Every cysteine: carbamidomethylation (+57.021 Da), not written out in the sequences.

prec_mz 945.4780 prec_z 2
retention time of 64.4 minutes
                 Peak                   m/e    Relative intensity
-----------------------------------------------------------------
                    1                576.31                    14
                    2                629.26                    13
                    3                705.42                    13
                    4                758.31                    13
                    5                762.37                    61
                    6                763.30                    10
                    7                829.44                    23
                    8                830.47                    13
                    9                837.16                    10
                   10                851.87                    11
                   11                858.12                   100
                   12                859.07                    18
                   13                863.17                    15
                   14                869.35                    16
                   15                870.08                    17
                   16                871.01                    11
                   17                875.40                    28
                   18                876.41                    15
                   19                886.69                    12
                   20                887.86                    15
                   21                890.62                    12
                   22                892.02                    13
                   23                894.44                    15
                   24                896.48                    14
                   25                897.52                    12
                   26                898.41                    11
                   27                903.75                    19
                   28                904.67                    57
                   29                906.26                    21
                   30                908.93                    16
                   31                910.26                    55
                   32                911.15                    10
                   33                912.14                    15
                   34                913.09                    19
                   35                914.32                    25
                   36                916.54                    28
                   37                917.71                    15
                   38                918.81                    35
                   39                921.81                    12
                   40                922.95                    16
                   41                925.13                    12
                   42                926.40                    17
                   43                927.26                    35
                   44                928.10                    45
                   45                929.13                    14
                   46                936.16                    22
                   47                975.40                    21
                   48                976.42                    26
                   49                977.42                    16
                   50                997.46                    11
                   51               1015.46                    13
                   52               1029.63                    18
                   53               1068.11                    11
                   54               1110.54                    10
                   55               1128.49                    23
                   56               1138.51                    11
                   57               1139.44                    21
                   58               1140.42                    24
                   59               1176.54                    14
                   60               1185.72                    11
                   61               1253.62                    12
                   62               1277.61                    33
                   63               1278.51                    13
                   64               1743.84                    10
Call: VLDADVTDSVIGEGCVIK (0.99)
Formula: C80H136N20O30S
Calculated monoisotopic mass: 1888.9452 Da
Share of listed intensity explained: 28%
Cleavages seen: 9 of 17
Residues the ladder does not order: V1-V6, G14-I17
Fragment assignments: 576.31 = y5 | 705.42 = y6 | 762.37 = y7 | 763.30 = y7+i | 829.44 = b8 | 830.47 = b8+i | 875.40 = y8 | 876.41 = y8+i | 916.54 = b9 | 917.71 = b9+i | 997.46 = b10-H2O | 1015.46 = b10 | 1110.54 = b11-H2O | 1128.49 = b11 | 1176.54 = y11 | 1185.72 = b12 | 1277.61 = y12 | 1278.51 = y12+i | 1743.84 = b17

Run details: Digestion: trypsin. Acquired with CID fragmentation. MS2 resolution: low (0.5 m/z tolerance).